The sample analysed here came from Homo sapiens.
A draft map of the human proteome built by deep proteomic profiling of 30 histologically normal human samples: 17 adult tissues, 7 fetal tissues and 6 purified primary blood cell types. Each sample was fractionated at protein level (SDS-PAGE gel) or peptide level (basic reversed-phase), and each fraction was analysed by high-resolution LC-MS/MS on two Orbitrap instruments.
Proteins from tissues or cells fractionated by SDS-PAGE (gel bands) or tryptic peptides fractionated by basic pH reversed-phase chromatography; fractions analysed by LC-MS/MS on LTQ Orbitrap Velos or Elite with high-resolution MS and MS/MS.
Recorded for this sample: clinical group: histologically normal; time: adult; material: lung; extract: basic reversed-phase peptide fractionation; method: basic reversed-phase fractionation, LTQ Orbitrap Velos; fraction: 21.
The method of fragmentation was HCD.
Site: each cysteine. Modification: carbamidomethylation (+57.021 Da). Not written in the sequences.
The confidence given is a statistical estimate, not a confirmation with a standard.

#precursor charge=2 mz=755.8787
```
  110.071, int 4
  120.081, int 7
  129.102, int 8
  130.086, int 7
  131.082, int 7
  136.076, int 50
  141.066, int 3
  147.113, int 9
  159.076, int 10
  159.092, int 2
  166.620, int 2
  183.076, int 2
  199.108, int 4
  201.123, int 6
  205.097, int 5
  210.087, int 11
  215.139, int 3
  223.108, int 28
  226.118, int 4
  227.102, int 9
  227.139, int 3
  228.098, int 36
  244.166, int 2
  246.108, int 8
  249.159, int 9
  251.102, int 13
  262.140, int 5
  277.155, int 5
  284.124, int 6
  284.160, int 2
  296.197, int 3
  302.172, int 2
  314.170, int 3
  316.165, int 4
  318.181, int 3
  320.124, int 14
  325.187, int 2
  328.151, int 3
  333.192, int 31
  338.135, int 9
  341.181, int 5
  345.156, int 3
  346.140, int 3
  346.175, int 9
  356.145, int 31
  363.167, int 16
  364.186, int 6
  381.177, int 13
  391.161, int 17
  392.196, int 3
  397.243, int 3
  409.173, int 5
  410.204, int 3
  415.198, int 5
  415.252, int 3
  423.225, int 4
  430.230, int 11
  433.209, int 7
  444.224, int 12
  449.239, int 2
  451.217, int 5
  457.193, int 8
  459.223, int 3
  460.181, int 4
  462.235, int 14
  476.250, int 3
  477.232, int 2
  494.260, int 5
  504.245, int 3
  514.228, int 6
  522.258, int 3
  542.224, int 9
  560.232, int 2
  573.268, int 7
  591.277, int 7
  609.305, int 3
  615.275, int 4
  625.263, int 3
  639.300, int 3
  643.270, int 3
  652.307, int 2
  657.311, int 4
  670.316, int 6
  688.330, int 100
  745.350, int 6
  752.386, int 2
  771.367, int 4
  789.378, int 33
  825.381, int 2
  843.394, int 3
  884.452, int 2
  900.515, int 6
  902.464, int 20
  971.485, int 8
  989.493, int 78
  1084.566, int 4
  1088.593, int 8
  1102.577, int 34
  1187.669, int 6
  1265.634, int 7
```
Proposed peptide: ASSYLSLTPEQ(deam)WK
P(correct): 0.99
Theoretical neutral mass: 1509.7351 Da
Precursor neutral mass: 1509.743 Da
Order taken from the database: A1-S2
Explained peaks:
* 129.102 = y1-18
* 130.086 = y1-17
* 131.082 = a2
* 136.076 = Imm-Y
* 141.066 = b2-18
* 147.113 = y1
* 159.076 = b2
* 159.092 = Imm-W
* 199.108 = int TP
* 201.123 = int LS
* 215.139 = int LT
* 223.108 = int SY-28
* 227.102 = int PE
* 228.098 = b3-18
* 246.108 = b3
* 249.159 = int YL-28
* 251.102 = int SY
* 277.155 = int YL
* 284.160 = int SLT-18
* 302.172 = int SLT
* 316.165 = y2-17
* 320.124 = int SSY-18
* 328.151 = int TPE
* 333.192 = y2
* 338.135 = int SSY
* 346.175 = int SYL-18
* 356.145 = int PEQ(deam)
* 364.186 = int SYL
* 381.177 = a4
* 391.161 = b4-18
* 409.173 = b4
* 415.252 = int LSLT
* 444.224 = y3-18
* 451.217 = int SSYL
* 457.193 = int TPEQ(deam)
* 462.235 = y3
* 494.260 = a5
* 504.245 = b5-18
* 522.258 = b5
* 542.224 = int PEQ(deam)W
* 573.268 = y4-18
* 591.277 = y4
* 670.316 = y5-18
* 688.330 = y5
* 771.367 = y6-18
* 789.378 = y6
* 884.452 = y7-18
* 902.464 = y7
* 971.485 = y8-18
* 989.493 = y8
* 1084.566 = y9-18
* 1102.577 = y9
* 1265.634 = y10